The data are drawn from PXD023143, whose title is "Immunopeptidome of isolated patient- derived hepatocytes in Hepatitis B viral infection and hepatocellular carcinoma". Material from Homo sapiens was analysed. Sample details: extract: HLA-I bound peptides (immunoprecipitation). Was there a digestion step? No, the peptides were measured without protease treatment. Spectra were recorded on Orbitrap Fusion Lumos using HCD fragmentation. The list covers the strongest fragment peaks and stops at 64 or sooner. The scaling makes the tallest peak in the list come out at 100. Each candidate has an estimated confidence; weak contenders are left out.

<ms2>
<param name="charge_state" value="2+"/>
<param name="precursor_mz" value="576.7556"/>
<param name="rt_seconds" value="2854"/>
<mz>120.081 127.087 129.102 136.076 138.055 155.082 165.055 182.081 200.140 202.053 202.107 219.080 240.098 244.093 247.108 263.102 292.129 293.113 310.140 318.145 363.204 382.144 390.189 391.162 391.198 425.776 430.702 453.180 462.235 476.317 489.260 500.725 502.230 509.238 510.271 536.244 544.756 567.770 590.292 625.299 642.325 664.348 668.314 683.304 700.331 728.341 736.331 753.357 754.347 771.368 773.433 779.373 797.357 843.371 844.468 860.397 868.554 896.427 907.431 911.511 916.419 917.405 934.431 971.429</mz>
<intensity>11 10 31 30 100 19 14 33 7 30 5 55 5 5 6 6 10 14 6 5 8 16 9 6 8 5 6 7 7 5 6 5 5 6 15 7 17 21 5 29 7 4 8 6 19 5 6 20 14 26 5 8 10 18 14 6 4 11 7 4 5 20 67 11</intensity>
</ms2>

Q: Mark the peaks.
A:
y1	182.081
y2	310.140
y5	700.331
y6	771.368
y7	934.431
b2	219.080
b3	382.144
b4	453.180
b6	728.341
b7	843.371
b8	971.429
y2-H2O	292.129
y2-NH3	293.113
y5-NH3	683.304
y6-H2O	753.357
y6-NH3	754.347
y7-H2O	916.419
y7-NH3	917.405
b2-CH4SO	155.082
b3-CH4SO	318.145
b6-CH4SO	664.348
b7-CH4SO	779.373
b8-CH4SO	907.431
p-CH4SO^2	544.756
internal-AK	200.140
internal-DQ	244.093
internal-FD	263.102
internal-YAK	363.204
internal-FDQ	391.162
internal-KFD	391.198
internal-AKFD	462.235
internal-YAKF	510.271
Imm-F	120.081
Imm-Y	136.076

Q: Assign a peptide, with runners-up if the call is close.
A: AM(ox)YAKFDQY [high]